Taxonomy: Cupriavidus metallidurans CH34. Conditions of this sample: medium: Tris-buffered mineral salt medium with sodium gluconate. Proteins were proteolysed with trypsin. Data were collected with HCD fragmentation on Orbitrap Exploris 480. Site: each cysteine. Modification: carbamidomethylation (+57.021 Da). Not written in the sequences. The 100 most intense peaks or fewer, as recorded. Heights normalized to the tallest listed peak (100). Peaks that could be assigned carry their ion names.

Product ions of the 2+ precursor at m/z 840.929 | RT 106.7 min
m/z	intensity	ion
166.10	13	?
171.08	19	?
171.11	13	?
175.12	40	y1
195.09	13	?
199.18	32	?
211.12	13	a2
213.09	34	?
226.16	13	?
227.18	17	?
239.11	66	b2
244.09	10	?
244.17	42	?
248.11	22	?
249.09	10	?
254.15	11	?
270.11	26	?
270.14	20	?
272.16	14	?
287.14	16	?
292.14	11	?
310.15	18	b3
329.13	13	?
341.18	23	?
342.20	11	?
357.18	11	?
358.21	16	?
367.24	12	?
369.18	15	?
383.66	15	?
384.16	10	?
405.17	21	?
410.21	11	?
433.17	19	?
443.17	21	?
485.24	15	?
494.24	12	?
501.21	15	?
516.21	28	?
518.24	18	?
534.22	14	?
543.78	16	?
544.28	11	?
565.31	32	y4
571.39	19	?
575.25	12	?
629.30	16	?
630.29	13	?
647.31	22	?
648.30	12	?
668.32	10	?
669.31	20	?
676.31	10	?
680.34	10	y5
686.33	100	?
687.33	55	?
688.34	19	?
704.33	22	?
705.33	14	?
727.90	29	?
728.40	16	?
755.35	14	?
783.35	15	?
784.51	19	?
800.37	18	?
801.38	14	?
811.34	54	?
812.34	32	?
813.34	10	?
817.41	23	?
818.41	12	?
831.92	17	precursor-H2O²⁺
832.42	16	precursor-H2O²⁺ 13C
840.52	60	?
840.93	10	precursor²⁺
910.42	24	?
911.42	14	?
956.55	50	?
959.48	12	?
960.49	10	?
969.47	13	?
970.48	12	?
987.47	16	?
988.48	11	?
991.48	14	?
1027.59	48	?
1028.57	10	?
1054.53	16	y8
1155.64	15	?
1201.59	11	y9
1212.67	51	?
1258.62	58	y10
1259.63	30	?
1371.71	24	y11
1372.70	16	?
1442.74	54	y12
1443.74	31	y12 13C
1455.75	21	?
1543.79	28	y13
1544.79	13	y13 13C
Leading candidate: HTAIGFNFIDVYQR (prob. 99%)
Mods: none
Formula: C78H113N21O21
Theoretical neutral mass: 1679.8420 Da
Share of listed intensity explained: 21%
Source protein: Quinone oxidoreductase, NADPH-dependent (qor, Q1LRZ3)
Taxon: Cupriavidus metallidurans
Residues the ladder does not order: N7-I9, V11-Q13
Apparently also in the isolation window: LLDQGQAGDNVGLLLR/2 at m/z 841.46, with b2 227.18, b3 342.20, y5 571.39, y7 784.51, y9 956.55, y10 1027.59, y12 1212.67, y14 1455.75